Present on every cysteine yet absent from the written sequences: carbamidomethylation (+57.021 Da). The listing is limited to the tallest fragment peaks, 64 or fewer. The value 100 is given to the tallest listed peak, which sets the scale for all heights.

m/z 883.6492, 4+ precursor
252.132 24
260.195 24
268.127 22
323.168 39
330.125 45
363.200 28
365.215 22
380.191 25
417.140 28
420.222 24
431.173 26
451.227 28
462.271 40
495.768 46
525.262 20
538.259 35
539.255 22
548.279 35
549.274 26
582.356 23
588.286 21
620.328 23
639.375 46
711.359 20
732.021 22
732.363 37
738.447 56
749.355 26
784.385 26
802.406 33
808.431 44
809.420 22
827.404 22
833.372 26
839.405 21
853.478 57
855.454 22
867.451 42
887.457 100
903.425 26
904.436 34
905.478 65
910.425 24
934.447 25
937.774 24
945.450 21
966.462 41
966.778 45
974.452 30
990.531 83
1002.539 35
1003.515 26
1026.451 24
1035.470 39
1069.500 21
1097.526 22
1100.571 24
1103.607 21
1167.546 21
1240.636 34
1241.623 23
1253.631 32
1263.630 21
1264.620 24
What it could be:
#1 AEETGM[+15.9949]SSEDDGLPRS[+79.9663]PPEM[+15.9949]SLLHDVGPGPAIK 0.70
#2 AEETGM[+15.9949]S[+79.9663]SEDDGLPRSPPEM[+15.9949]SLLHDVGPGPAIK 0.10
#3 AEETGM[+15.9949]SS[+79.9663]EDDGLPRSPPEM[+15.9949]SLLHDVGPGPAIK 0.05
Localization is not certain.
Protein: CRACD like (Cracdl, A0A8I6AQQ3) | Protein positions: 174-206 | Organism: Rattus norvegicus
Peak annotations, taking the likeliest candidate:
260.195: y2+
582.356: y6+
639.375: y7+
738.447: y8+
853.478: y9+
990.531: y10+
495.768: y10++
1103.607: y11+
887.457: y17++
1097.526: y20++
732.021: y20+++
330.125: b3+
431.173: b4+
855.454: y17-CH4SO++
252.132: int PGP
323.168: int PGPA

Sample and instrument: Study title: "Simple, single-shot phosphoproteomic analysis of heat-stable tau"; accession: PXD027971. Organisms in this study: Macaca mulatta and Rattus norvegicus. Digest: trypsin. Tandem mass spectra were obtained on Q Exactive.